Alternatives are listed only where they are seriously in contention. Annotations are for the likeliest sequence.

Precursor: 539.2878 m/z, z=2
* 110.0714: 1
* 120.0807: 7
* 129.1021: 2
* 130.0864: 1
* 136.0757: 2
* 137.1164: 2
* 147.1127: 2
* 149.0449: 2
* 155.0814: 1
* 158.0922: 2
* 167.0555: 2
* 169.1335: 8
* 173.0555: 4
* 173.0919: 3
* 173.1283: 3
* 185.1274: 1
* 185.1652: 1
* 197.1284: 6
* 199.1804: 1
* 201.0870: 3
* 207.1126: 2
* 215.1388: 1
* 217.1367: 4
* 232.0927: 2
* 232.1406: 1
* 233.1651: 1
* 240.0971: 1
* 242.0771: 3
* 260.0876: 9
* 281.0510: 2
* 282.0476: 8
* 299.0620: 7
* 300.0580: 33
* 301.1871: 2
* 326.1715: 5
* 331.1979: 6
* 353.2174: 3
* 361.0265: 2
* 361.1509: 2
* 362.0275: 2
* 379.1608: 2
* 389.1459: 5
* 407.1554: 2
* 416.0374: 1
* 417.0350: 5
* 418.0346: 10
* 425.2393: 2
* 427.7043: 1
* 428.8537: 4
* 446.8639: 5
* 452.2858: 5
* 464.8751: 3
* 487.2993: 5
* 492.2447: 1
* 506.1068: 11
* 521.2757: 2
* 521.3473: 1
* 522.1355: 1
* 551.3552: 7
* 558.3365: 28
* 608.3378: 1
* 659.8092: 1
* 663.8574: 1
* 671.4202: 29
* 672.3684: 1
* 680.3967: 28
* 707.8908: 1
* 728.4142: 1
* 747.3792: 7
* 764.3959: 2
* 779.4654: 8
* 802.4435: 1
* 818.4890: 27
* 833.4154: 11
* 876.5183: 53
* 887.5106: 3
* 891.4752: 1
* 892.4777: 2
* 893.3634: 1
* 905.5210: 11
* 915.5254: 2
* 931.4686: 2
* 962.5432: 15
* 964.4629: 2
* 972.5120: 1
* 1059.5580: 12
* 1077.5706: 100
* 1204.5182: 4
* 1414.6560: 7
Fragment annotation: y(1) +K at 147.1127 | y(3) +PS at 331.1979 | y(4) +R at 487.2993 | y(5) +A at 558.3365 | y(6) +L at 671.4202 | y(7) +F at 818.4890 | y(8) +S at 905.5210 | y(9) +G at 962.5432 | b(2) +DG at 173.0555 | b(3) +S at 260.0876 | b(4) +F at 407.1554 | b(7) +LAR at 747.3792 | b(9) +PS at 931.4686 | y(1)-H2O at 129.1021 | y(1)-NH3 at 130.0864 | y(8)-H2O at 887.5106 | b(3)-H2O at 242.0771 | b(4)-H2O at 389.1459 | a(3) at 232.0927 | a(4) at 379.1608 | precursor at 1077.5706 | imm. F at 120.0807
Candidate sequences:
- DGSFLARPSK: 99%
Mods: none
Error: -0.4 ppm
Cleavages seen: 8 of 9
Measured neutral mass: 1076.561 Da
Specificity: one end was not made by the enzyme
Residues the ladder does not order: P8-S9

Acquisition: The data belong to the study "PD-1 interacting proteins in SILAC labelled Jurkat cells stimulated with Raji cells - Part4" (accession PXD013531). The sample derives from Homo sapiens. The sample: strain: Jurkat T cells with heavy-labelled Raji B cells; material: PD-1-OST affinity-purified complexes from cell lysate; extract: Strep-Tactin affinity purification. The proteins underwent trypsin digestion. The peptides were measured on Orbitrap Fusion Lumos. Where isotope peaks gave a fragment's charge, it was converted to its singly charged m/z.